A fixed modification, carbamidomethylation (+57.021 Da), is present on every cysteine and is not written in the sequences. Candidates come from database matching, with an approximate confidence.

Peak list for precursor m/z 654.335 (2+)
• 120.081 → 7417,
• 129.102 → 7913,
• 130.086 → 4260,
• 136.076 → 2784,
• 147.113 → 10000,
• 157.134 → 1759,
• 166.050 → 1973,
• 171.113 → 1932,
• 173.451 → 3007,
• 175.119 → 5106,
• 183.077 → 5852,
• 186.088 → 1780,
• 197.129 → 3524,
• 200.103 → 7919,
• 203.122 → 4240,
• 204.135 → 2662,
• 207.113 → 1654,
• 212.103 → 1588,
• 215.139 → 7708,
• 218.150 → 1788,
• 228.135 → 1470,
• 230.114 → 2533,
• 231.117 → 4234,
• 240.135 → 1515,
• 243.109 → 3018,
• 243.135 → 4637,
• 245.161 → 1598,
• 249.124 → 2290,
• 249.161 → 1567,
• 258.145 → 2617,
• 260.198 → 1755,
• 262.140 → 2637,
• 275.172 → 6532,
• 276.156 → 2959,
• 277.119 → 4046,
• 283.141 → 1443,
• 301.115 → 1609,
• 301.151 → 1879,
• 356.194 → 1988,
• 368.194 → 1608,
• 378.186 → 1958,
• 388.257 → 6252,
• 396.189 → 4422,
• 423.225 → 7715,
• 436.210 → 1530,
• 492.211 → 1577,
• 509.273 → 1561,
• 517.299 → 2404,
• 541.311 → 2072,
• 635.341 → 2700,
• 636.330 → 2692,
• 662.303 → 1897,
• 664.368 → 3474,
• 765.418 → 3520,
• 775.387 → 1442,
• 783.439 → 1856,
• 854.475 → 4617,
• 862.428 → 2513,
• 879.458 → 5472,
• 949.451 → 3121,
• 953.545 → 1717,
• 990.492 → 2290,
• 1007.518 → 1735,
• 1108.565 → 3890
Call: AQTQNTFEIGAK, probability 99%
Modified residues: none
Share of listed intensity explained: 43%
Cleavages seen: 10 of 11
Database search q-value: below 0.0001
Organism: Fusobacterium nucleatum
Neutral mass: 1306.655 Da
Order not shown by the fragments: A1-Q2
Interpreted peaks: y1+ at 147.113; y2+ at 218.150; y3+ at 275.172; y4+ at 388.257; y5+ at 517.299; y6+ at 664.368; y7+ at 765.418; y8+ at 879.458; y9+ at 1007.518; y10+ at 1108.565; b2+ at 200.103; b3+ at 301.151; y1-H2O+ at 129.102; y1-NH3+ at 130.086; y3-NH3+ at 258.145; y8-NH3+ at 862.428; y9-NH3+ at 990.492; b2-NH3+ at 183.077; b3-H2O+ at 283.141; internal-NTFE at 492.211; imm F at 120.081

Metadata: Sample source (organism): Fusobacterium nucleatum subsp. nucleatum ATCC 23726. The sample: strain: ATCC 23726; material: cells; genome: NZ_CP028109.1. Protease for the digest: trypsin. Precursors were fragmented using HCD; instrument: Orbitrap Fusion.